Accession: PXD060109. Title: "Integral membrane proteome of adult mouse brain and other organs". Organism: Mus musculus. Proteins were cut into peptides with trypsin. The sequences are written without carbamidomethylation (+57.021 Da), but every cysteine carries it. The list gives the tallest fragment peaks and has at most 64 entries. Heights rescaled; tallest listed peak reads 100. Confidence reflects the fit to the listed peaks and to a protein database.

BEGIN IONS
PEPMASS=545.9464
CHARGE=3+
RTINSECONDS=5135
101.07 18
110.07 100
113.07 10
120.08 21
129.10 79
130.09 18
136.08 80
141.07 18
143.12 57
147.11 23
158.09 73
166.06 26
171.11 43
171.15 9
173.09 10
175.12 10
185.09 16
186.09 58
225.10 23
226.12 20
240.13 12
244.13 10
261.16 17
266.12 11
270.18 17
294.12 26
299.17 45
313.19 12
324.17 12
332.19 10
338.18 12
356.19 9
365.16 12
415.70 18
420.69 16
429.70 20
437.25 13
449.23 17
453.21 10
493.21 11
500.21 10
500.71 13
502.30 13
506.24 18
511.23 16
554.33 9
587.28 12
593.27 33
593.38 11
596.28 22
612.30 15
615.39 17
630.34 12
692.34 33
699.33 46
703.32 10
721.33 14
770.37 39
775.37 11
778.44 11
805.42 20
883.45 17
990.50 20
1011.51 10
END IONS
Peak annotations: 147.11 (y1), 261.16 (y2), 332.19 (y3), 502.30 (y5), 615.39 (y6), 778.44 (y7), 166.06 (b1), 294.12 (b2), 365.16 (b3), 493.21 (b4), 721.33 (b6), 429.70 (b7^2), 511.23 (b8^2), 596.28 (b10^2), 129.10 (y1-18), 130.09 (y1-17), 244.13 (y2-17), 703.32 (b6-18), 420.69 (b7-18^2), 587.28 (b10-18^2), 266.12 (a2), 299.17 (LAN internal), 313.19 (AQI internal), 356.19 (GLAN internal), 101.07 (imm Q), 110.07 (imm H), 136.08 (imm Y)
Assignment: [+27.9949]-HQAQIDHYLGLANK (0.85)
Precursor mass error: +0.5 ppm | Share of listed intensity explained: 45% | Cleavages seen: 12 of 13 | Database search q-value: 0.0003 | Taxon: Mus musculus | Observed mass: 1634.817 Da